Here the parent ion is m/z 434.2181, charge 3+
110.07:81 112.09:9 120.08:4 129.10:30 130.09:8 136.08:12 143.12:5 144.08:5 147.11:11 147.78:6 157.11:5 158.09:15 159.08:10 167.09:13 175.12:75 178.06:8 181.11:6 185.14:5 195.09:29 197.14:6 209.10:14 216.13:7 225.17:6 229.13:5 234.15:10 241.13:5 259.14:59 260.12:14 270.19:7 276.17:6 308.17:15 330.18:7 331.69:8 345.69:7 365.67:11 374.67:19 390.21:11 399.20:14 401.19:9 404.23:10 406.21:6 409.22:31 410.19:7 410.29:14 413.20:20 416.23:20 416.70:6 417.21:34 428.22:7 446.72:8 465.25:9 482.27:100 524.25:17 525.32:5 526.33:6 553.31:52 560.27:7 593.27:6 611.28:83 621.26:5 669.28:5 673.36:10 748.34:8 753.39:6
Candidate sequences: unidentified
Measured neutral mass: 1299.632 Da

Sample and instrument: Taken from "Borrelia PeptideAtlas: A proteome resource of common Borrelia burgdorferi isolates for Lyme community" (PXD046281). Species of origin: Borreliella burgdorferi. Recorded for this sample: run type: fraction series; strain: B31-5A4; extract: total proteome, high pH reversed-phase fractionation; fraction: fraction 12.